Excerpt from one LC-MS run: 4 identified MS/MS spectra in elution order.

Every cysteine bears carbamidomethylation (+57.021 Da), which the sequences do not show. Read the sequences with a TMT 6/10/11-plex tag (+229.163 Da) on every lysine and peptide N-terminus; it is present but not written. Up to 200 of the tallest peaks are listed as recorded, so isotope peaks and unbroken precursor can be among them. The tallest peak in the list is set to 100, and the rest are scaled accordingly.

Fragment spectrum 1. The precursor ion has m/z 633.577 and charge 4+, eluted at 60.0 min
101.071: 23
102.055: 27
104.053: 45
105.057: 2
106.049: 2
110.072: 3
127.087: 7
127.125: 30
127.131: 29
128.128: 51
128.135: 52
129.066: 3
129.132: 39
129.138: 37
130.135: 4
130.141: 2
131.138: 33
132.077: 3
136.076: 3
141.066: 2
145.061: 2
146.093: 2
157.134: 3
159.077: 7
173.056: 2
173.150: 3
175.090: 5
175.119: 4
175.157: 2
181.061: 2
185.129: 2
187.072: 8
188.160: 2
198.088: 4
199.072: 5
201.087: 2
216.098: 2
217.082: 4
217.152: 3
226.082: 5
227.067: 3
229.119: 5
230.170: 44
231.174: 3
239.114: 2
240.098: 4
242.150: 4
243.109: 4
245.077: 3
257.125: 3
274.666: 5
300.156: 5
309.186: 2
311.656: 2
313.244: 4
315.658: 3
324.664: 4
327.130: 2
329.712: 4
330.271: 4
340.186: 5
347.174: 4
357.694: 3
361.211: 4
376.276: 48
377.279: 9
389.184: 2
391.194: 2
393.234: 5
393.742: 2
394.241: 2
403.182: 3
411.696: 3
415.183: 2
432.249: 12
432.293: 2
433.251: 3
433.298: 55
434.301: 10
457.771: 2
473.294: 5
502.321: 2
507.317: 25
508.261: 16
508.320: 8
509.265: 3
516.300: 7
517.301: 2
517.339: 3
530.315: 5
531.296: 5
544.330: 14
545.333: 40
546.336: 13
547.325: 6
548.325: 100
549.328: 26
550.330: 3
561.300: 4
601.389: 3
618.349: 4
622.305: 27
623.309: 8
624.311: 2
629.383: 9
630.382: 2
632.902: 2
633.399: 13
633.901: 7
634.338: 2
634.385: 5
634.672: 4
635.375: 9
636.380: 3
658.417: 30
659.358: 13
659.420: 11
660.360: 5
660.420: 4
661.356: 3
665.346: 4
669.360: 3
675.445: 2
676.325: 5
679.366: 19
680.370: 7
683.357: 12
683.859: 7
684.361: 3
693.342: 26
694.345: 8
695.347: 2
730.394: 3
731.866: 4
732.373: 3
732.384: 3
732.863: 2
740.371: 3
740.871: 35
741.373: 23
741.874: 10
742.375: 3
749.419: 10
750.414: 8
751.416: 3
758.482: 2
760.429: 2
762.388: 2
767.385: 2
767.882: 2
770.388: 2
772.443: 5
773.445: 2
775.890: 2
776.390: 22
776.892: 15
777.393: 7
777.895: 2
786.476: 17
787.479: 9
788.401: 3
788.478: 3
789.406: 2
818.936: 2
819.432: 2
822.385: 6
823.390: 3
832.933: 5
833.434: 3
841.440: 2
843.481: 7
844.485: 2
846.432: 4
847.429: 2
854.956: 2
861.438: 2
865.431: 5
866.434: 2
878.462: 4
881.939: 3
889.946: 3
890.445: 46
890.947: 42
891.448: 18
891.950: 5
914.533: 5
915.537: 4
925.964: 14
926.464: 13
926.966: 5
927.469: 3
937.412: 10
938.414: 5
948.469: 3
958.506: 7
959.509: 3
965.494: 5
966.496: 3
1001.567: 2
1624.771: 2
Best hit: YDNAEDAKDALDAMN[Deamidated]GK with an M+2 precursor - good, 90%
Modified residues: deamidation on N15 | Protein: Cold inducible RNA binding protein a (cirbpa, I3JV94)
Ions assigned: E immonium at 102.055 | M immonium at 104.053 | M immonium M+1 at 105.057 | tag reporter at 127.125 | tag reporter at 127.131 | tag reporter at 128.128 | tag reporter at 128.135 | tag reporter at 129.132 | tag reporter at 129.138 | tag reporter at 130.135 | tag reporter at 130.141 | tag reporter at 131.138 | Y immonium at 136.076 | int N[Deamidated]G-28 at 145.061 | int AL-28 at 157.134 | int DA-28 at 159.077 | int N[Deamidated]G at 173.056 | int AL at 185.129 | int DA at 187.072 | int AE at 201.087 | int ED-28 at 217.082 | y2^2 at 217.152 | int ED-18 at 227.067 | int LD at 229.119 | tag ion at 230.170 | tag ion M+1 at 231.174 | int ED at 245.077 | y3^2 at 274.666 | int DAL at 300.156 | y4^2 at 340.186 | y1 at 376.276 | y1 M+1 at 377.279 | b1 at 393.234 | b1 M+1 at 394.241 | int DALD at 415.183 | y2 at 433.298 | y2 M+1 at 434.301 | int KD at 473.294 | b2 at 508.261 | b2 M+1 at 509.265 | y3-18 at 530.315 | y3-17 at 531.296 | int DAK at 544.330 | int DAK M+1 at 545.333 | int DAK M+2 at 546.336 | y3 at 548.325 | y3 M+1 at 549.328 | y3 M+2 at 550.330 | b3 at 622.305 | b3 M+1 at 623.309 | b3 M+2 at 624.311 | int DAKD at 659.358 | int DAKD M+1 at 660.360 | y4-18 at 661.356 | a4 at 665.346 | y4 at 679.366 | y4 M+1 at 680.370 | b8^2 at 683.357 | b8^2 M+1 at 683.859 | b8^2 M+2 at 684.361 | b4 at 693.342 | b4 M+1 at 694.345 | b4 M+2 at 695.347 | b9-18^2 at 731.866 | b9-18^2 M+1 at 732.373 | b9^2 at 740.871 | b9^2 M+1 at 741.373 | b9^2 M+2 at 741.874 | b9^2 M+3 at 742.375 | b10-18^2 at 767.385 | b10-17^2 at 767.882 | b10^2 at 776.390 | b10^2 M+1 at 776.892 | b10^2 M+2 at 777.393 | b10^2 M+3 at 777.895 | b5 at 822.385 | b5 M+1 at 823.390 | b11^2 at 832.933 | b11^2 M+1 at 833.434 | y6 at 865.431 | y6 M+1 at 866.434 | b12-17^2 at 881.939 | b12^2 at 890.445 | b12^2 M+1 at 890.947 | b12^2 M+2 at 891.448 | b12^2 M+3 at 891.950 | b13^2 at 925.964 | b13^2 M+1 at 926.464 | b13^2 M+2 at 926.966 | b13^2 M+3 at 927.469 | b6 at 937.412 | b6 M+1 at 938.414

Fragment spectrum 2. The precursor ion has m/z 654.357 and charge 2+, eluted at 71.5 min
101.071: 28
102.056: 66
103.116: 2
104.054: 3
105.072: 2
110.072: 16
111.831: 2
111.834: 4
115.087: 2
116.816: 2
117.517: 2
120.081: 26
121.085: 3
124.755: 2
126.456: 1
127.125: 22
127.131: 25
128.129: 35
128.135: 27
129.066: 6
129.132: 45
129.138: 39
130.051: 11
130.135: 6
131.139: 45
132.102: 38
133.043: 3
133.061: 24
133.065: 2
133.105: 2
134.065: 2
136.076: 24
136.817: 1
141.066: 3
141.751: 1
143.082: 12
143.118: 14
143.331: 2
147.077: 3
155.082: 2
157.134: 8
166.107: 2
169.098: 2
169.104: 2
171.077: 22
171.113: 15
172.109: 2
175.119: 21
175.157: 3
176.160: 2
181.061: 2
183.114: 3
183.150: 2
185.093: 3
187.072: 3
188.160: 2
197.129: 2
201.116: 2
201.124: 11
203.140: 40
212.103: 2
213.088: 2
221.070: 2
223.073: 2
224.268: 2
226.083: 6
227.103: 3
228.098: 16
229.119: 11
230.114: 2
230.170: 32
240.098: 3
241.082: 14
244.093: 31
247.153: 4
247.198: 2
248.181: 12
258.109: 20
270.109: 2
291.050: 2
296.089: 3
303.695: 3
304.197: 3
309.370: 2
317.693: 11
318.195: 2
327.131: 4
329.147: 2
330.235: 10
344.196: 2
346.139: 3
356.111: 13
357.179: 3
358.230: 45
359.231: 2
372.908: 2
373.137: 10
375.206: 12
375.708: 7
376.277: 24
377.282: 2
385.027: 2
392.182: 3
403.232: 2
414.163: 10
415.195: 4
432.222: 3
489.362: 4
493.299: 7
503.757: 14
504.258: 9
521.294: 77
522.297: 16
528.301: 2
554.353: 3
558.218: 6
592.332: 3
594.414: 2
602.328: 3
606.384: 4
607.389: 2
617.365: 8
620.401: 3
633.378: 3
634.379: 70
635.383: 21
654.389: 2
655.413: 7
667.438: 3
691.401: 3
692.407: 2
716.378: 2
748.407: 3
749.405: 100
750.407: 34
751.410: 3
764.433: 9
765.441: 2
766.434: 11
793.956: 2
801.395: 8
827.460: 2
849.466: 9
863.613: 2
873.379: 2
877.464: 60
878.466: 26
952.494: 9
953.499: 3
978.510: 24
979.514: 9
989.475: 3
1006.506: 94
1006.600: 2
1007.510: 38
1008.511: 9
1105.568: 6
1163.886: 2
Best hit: QYLDQEVAL - firm, 99%
Modified residues: only the fixed ones | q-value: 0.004 | Protein: Reticulon (RTN4, A0A669BQH0)
Ions assigned: Q immonium at 101.071 | E immonium at 102.056 | tag reporter at 127.125 | tag reporter at 127.131 | tag reporter at 128.129 | tag reporter at 128.135 | tag reporter at 129.132 | tag reporter at 129.138 | tag reporter at 130.135 | tag reporter at 131.139 | y1 at 132.102 | Y immonium at 136.076 | int VA-28 at 143.118 | int VA at 171.113 | int LD-28 at 201.124 | y2 at 203.140 | int LD at 229.119 | int QE-28 at 230.114 | tag ion at 230.170 | int QE-18 at 240.098 | int DQ at 244.093 | int QE at 258.109 | a1 at 330.235 | int LDQ at 357.179 | b1 at 358.230 | b1 M+1 at 359.231 | int DQE at 373.137 | int YLD at 392.182 | a2 at 493.299 | b2 at 521.294 | b2 M+1 at 522.297 | a3 at 606.384 | a3 M+1 at 607.389 | b3 at 634.379 | b3 M+1 at 635.383 | b4 at 749.405 | b4 M+1 at 750.407 | b4 M+2 at 751.410 | a5 at 849.466 | b5 at 877.464 | b5 M+1 at 878.466 | a6 at 978.510 | a6 M+1 at 979.514 | b6-17 at 989.475 | b6 at 1006.506 | b6 M+1 at 1007.510 | b6 M+2 at 1008.511 | b7 at 1105.568

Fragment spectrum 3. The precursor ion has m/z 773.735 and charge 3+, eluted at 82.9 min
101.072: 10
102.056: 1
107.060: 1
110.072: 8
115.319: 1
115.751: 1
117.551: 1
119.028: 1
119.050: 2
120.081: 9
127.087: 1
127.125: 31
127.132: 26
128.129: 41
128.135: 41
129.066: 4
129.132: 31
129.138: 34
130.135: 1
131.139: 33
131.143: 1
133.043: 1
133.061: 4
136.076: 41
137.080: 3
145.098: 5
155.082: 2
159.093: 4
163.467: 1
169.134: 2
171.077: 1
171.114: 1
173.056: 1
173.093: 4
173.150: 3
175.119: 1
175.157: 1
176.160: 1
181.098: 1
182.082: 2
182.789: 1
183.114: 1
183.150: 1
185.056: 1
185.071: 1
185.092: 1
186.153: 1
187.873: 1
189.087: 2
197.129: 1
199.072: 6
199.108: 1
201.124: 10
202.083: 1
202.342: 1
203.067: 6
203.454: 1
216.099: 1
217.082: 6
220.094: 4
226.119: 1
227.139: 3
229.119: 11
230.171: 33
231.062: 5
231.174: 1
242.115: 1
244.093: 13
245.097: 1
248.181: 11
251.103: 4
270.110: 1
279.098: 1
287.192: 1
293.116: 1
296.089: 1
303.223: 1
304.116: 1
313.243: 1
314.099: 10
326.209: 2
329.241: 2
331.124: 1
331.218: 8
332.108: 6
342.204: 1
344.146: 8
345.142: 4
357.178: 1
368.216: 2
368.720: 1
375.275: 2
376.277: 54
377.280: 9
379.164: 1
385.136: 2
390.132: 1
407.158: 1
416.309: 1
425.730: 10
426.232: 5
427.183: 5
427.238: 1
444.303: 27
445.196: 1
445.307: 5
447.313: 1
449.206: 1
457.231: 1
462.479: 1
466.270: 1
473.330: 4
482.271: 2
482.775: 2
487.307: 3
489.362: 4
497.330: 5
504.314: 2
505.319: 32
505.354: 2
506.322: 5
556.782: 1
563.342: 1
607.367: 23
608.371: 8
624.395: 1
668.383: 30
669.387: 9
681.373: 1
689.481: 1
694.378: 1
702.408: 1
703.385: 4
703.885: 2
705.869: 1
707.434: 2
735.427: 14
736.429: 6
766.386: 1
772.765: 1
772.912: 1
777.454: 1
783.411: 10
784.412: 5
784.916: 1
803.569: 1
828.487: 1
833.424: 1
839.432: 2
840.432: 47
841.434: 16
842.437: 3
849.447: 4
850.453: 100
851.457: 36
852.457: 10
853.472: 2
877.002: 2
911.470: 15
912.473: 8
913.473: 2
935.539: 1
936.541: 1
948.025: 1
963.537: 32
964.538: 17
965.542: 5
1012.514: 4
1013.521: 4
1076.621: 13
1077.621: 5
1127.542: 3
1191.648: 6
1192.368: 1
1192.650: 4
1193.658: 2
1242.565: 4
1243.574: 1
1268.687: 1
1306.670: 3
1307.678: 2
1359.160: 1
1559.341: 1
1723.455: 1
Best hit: TLYQDILDDTAGDYEK with an M+1 precursor - firm, 99%
Modified residues: only the fixed ones | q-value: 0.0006 | Protein: Annexin (ANXA1, A0A669D2R2)
Ions assigned: Q immonium at 101.072 | E immonium at 102.056 | tag reporter at 127.125 | tag reporter at 127.132 | tag reporter at 128.129 | tag reporter at 128.135 | int AG at 129.066 | tag reporter at 129.132 | tag reporter at 129.138 | tag reporter at 130.135 | tag reporter at 131.139 | tag reporter at 131.143 | Y immonium at 136.076 | Y immonium M+1 at 137.080 | int TA-28 at 145.098 | int TA-18 at 155.082 | int GD at 173.056 | int TA at 173.093 | int DT-28 at 189.087 | int DT-18 at 199.072 | int DI-28 at 201.124 | int DD-28 at 203.067 | int QD-28 at 216.099 | int DT at 217.082 | int DI at 229.119 | tag ion at 230.171 | int DD at 231.062 | tag ion M+1 at 231.174 | int QD at 244.093 | int QD M+1 at 245.097 | int DY-28 at 251.103 | int DY at 279.098 | int YE at 293.116 | a1 at 303.223 | int DDT-18 at 314.099 | b1 at 331.218 | int DDT at 332.108 | int DIL at 342.204 | int LDD at 344.146 | int DTAG at 345.142 | int QDI at 357.178 | y1 at 376.277 | y1 M+1 at 377.280 | int YQD at 407.158 | a2 at 416.309 | b2 at 444.303 | int LDDT at 445.196 | b2 M+1 at 445.307 | int DILD at 457.231 | y2-18 at 487.307 | y2 at 505.319 | y2 M+1 at 506.322 | b3 at 607.367 | b3 M+1 at 608.371 | y3 at 668.383 | y3 M+1 at 669.387 | a4 at 707.434 | b4 at 735.427 | b4 M+1 at 736.429 | y4-17 at 766.386 | y4 at 783.411 | y4 M+1 at 784.412 | b5-17 at 833.424 | y5 at 840.432 | y5 M+1 at 841.434 | y5 M+2 at 842.437 | b5 at 850.453 | b5 M+1 at 851.457 | b5 M+2 at 852.457 | y6 at 911.470 | y6 M+1 at 912.473 | y6 M+2 at 913.473 | a6 at 935.539 | a6 M+1 at 936.541 | b6 at 963.537 | b6 M+1 at 964.538 | b6 M+2 at 965.542 | y7 at 1012.514 | y7 M+1 at 1013.521 | b7 at 1076.621 | b7 M+1 at 1077.621 | y8 at 1127.542 | b8 at 1191.648 | b8 M+1 at 1192.650 | b8 M+2 at 1193.658 | y9 at 1242.565 | y9 M+1 at 1243.574 | b9 at 1306.670 | b9 M+1 at 1307.678

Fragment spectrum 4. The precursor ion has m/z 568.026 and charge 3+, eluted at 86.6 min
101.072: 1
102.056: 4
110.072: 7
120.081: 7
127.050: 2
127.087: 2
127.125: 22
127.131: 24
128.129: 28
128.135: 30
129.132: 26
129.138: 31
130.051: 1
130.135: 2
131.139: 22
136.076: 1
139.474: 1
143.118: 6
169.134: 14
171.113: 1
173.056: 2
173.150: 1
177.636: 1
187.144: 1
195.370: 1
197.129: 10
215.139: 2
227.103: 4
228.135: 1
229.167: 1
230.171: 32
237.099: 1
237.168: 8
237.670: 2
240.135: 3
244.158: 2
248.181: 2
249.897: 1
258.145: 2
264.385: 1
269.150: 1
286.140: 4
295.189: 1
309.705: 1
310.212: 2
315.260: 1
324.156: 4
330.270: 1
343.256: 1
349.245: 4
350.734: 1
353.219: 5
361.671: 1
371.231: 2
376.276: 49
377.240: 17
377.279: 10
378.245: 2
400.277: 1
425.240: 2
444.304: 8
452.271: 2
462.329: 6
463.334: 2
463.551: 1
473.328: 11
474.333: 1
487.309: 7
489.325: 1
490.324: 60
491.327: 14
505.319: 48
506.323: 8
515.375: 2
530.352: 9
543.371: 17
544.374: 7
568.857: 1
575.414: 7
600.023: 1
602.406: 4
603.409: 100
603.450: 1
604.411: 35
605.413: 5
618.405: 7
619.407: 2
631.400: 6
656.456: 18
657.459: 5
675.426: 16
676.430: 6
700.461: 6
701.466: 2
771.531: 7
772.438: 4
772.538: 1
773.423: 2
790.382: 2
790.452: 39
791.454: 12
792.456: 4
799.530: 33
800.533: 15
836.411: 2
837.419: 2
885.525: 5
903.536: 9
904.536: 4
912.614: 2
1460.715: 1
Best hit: FLIPVIN[Deamidated]GLEK - good, 90%
Modified residues: deamidation on N7 | Protein: Symplekin scaffold protein (SYMPK, I3KJ78)
Ions assigned: E immonium at 102.056 | F immonium at 120.081 | tag reporter at 127.125 | tag reporter at 127.131 | tag reporter at 128.129 | tag reporter at 128.135 | tag reporter at 129.132 | tag reporter at 129.138 | tag reporter at 130.135 | tag reporter at 131.139 | int GL-28 at 143.118 | int PV-28 at 169.134 | int GL at 171.113 | int N[Deamidated]G at 173.056 | int PV at 197.129 | tag ion at 230.171 | y2-18^2 at 244.158 | int IN[Deamidated]G at 286.140 | y3^2 at 309.705 | int IPV at 310.212 | a1 at 349.245 | y1 at 376.276 | b1 at 377.240 | y1 M+1 at 377.279 | b1 M+1 at 378.245 | int PVIN[Deamidated] at 425.240 | y6^2 at 452.271 | a2 at 462.329 | a2 M+1 at 463.334 | y2-18 at 487.309 | b2 at 490.324 | b2 M+1 at 491.327 | y2 at 505.319 | y2 M+1 at 506.323 | a3 at 575.414 | b3 at 603.409 | b3 M+1 at 604.411 | b3 M+2 at 605.413 | y3 at 618.405 | y3 M+1 at 619.407 | y4 at 675.426 | y4 M+1 at 676.430 | b4 at 700.461 | b4 M+1 at 701.466 | a5 at 771.531 | y5-18 at 772.438 | a5 M+1 at 772.538 | y5-17 at 773.423 | y5 at 790.452 | y5 M+1 at 791.454 | y5 M+2 at 792.456 | b5 at 799.530 | b5 M+1 at 800.533 | y6-18 at 885.525 | y6 at 903.536 | y6 M+1 at 904.536 | b6 at 912.614

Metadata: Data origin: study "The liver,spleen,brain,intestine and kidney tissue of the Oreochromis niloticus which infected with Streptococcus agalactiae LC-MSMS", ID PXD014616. The sample was prepared from Oreochromis niloticus niloticus. Nile tilapia were infected with a virulent Streptococcus agalactiae strain (HN016) or its attenuated passage-derived strain (YM001), alongside uninfected controls, to study how the pathogen causes acute meningitis. Host tissues were analysed by TMT-labelled quantitative proteomics with high-pH peptide fractionation. Experimental condition: fraction: 5. Peptides were generated by digestion with trypsin. Instrument: Q Exactive; fragmentation: HCD.